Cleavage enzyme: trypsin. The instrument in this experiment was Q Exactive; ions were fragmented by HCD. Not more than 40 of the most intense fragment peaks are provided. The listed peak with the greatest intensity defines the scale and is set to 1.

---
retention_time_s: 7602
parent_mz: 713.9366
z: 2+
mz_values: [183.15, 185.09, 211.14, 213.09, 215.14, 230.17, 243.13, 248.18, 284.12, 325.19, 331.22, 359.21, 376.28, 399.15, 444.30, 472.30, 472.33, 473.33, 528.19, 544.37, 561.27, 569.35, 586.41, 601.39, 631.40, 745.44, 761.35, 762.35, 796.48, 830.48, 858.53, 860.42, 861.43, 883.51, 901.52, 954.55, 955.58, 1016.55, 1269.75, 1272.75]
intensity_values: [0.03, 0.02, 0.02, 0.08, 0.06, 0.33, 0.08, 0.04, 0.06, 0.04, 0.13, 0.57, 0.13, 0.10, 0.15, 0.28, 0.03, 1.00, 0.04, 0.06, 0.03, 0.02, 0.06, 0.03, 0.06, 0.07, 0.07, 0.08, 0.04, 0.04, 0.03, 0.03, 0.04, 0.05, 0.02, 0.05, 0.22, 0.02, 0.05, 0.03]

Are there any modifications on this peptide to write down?
Yes, modified as follows: a TMT 6/10/11-plex tag on the N-terminus and a TMT 6/10/11-plex tag on K9.

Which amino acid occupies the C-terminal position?
Lysine [K].

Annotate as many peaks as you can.
y_1 +K(tmt) 376.28
y_2 +P 473.33
y_3 +A 544.37
y_4 +S 631.40
y_5 +N 745.44
y_6 +L 858.53
y_7 +P 955.58
b_1 +(tmt)-E 359.21
b_2 +I 472.30
b_3 +P 569.35
b_5 +LN 796.48
b_6 +S 883.51
b_7 +A 954.55
a_1 331.22
a_2 444.30
internal IP-28 183.15
internal IP 211.14
internal PLN 325.19
cleaved tag 230.17

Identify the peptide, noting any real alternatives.
(tmt)-EIPLNSAPK(tmt)
Certainty: firm

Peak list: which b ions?
b1, b2, b3, b5, b6 and b7.

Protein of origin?
Protein SYS1 homolog (SYS1, Q8N2H4), residues 145 to 153.

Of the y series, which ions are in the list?
y1, y2, y3, y4, y5, y6 and y7.